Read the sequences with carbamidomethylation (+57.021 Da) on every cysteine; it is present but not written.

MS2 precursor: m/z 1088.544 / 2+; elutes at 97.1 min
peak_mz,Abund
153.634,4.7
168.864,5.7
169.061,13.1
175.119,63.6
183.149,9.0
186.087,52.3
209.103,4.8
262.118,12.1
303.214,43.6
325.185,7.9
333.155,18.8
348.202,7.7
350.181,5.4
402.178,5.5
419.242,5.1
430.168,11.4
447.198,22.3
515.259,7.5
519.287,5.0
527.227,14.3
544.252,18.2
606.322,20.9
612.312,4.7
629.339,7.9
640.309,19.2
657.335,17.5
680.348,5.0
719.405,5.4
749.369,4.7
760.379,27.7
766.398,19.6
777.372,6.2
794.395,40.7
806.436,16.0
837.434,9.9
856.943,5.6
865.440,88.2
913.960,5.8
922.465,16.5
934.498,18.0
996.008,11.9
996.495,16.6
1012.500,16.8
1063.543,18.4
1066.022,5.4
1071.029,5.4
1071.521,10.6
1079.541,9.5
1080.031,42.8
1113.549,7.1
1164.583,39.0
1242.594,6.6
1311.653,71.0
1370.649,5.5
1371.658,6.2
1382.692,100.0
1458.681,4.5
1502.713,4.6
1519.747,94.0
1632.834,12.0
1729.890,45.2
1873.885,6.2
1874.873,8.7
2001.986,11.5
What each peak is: 175.12 is y1 +R, 303.21 is y2 +K, 519.29 is y4 +SE, 606.32 is y5 +S, 719.41 is y6 +I, 806.44 is y7 +S, 934.50 is y8 +Q, 1063.54 is y9 +E, 1164.58 is y10 +T, 1311.65 is y11 +F, 1382.69 is y12 +A, 1519.75 is y13 +H, 760.38 is y13++, 1632.83 is y14 +I, 1729.89 is y15 +P, 922.47 is y16++ +N, 996.01 is y17++ +F, 186.09 is b2 +GQ, 333.16 is b3 +F, 447.20 is b4 +N, 544.25 is b5 +P, 657.34 is b6 +I, 794.40 is b7 +H, 865.44 is b8 +A, 1012.50 is b9 +F, 1113.55 is b10 +T, 1242.59 is b11 +E, 1370.65 is b12 +Q, 1873.89 is b17, 2001.99 is b18 +K, 1502.71 is y13-NH3, 856.94 is y15-NH3++, 913.96 is y16-NH3++, 169.06 is b2-NH3, 430.17 is b4-NH3, 527.23 is b5-NH3, 640.31 is b6-NH3, 777.37 is b7-NH3, 629.34 is a6, 766.40 is a7, 837.43 is a8, 1079.54 is precursor-H2O++, 1080.03 is precursor-NH3++, 209.10 is int(HA), 262.12 is int(FN), 325.19 is int(NPI), 348.20 is int(PIH), 419.24 is int(PIHA), 1371.66 is b12 isotope, 1874.87 is b17 isotope
Suggested sequence: GQFNPIHAFTEQSISSEKR - confident, 99%
PTMs: none; Molecular formula: C95H146N28O31; Calculated mass: 2175.0709 Da; Backbone bonds with an ion: 16 of 18; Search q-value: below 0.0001; Protein: Mitochondrial RNA binding complex 1 subunit (LtaPh_3327400, A0A640KWS6); Location: 139-157; Taxon: Leishmania tarentolae; Precursor neutral mass: 2175.073 Da; Residues whose order the peaks leave open: G1-Q2, S16-E17

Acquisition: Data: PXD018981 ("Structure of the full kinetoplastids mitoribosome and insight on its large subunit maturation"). Organisms in this study: Leishmania tarentolae and Trypanosoma cruzi cruzi. For digestion, trypsin was used. The instrument was Q Exactive, and the fragmentation method was HCD.